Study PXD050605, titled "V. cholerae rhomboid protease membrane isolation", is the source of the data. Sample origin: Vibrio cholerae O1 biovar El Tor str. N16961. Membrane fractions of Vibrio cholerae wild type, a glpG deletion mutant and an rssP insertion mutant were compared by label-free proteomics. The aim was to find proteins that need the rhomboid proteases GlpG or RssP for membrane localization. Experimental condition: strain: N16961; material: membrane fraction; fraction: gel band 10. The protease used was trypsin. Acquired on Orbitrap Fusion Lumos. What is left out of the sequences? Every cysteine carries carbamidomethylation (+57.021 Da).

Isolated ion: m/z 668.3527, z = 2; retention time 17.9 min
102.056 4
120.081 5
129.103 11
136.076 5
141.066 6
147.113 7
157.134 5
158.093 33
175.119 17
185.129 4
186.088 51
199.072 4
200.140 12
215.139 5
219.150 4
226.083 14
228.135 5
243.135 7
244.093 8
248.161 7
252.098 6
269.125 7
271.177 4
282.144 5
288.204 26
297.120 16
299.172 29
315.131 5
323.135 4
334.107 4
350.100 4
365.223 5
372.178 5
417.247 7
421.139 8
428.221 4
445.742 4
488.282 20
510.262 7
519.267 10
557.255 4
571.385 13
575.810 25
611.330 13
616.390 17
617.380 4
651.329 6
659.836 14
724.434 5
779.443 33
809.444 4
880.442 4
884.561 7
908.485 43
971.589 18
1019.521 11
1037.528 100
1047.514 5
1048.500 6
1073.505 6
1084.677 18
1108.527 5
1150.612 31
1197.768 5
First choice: NAIEEYKAELR
Estimated probability: 0.90
Other candidates: nothing close
PTMs: none
Calculated monoisotopic mass: 1334.6830 Da
Mass error: +5.8 ppm
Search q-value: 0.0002
Protein match: Phosphoenolpyruvate-protein phosphotransferase (VC_0965, Q9KTD7)
Taxon: Vibrio cholerae
Residues whose order the peaks leave open: Y6-K7
Peak labels:
mz,ion
102.056,E immonium
136.076,Y immonium
157.134,internal AI-CO
158.093,a2
175.119,y1
185.129,internal AI
186.088,b2
200.140,internal KA
215.139,internal IE-CO
243.135,internal IE
271.177,a3
282.144,b3-NH3
288.204,y2
299.172,b3
372.178,internal IEE
417.247,y3
445.742,y7-H2O^2
488.282,y4
510.262,y8-H2O^2
519.267,y8^2
557.255,b5
575.810,y9^2
611.330,y10^2
659.836,precursor-NH3^2
779.443,y6
908.485,y7
1019.521,y8-H2O
1037.528,y8
1048.500,b9
1150.612,y9